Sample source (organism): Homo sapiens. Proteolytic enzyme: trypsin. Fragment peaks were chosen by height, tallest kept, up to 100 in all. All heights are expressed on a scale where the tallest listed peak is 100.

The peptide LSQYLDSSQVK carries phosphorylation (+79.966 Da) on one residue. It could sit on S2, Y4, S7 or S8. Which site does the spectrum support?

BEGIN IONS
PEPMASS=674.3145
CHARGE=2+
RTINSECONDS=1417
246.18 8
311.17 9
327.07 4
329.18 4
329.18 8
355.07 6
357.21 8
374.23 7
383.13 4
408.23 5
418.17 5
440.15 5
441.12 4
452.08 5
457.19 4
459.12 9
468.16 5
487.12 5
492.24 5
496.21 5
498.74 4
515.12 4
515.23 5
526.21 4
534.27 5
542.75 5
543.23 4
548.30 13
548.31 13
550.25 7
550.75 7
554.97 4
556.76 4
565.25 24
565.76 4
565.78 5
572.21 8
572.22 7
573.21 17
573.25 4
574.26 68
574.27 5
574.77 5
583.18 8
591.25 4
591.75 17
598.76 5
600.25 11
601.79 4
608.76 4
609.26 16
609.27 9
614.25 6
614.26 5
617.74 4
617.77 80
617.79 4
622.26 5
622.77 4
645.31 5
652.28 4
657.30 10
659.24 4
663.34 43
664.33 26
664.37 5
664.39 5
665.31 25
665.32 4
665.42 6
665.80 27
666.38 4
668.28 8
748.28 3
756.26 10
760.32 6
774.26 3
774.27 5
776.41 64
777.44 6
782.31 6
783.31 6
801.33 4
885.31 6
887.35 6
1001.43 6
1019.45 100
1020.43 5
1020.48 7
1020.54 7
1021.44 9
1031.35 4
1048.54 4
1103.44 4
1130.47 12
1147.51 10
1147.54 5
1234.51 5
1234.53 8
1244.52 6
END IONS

The fragment evidence, y9^2+ at 574.26, y8 at 1019.45 and y9 at 1147.51, agrees with Y4 but not with S2. With the modification on Y4 there is a fit to y5 at 548.31, y6 at 663.34 and y7 at 776.41; with it on S7 there is not. y5 at 548.31, y6 at 663.34 and y7 at 776.41 can be matched with the modification on Y4, but not with it on S8. The peptide is LSQY(+79.97)LDSSQVK; the site is Y4.

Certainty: confident
Assigned peaks: 246.18 [y2] | 311.17 [b3-18] | 329.18 [b3] | 357.21 [y3-17] | 441.12 [internal-SQY(+79.97)-18] | 459.12 [internal-SQY(+79.97)] | 548.31 [y5] | 565.25 [y9-18^2+] | 572.21 [b4] | 574.26 [y9^2+] | 608.76 [y10-18^2+] | 609.26 [y10-17^2+] | 617.77 [y10^2+] | 645.31 [y6-18] | 663.34 [y6] | 665.31 [parent-18^2+] | 665.80 [parent-17^2+] | 776.41 [y7] | 782.31 [b6-18] | 887.35 [b7] | 1001.43 [y8-18] | 1019.45 [y8] | 1130.47 [y9-17] | 1147.51 [y9] | 1234.53 [y10]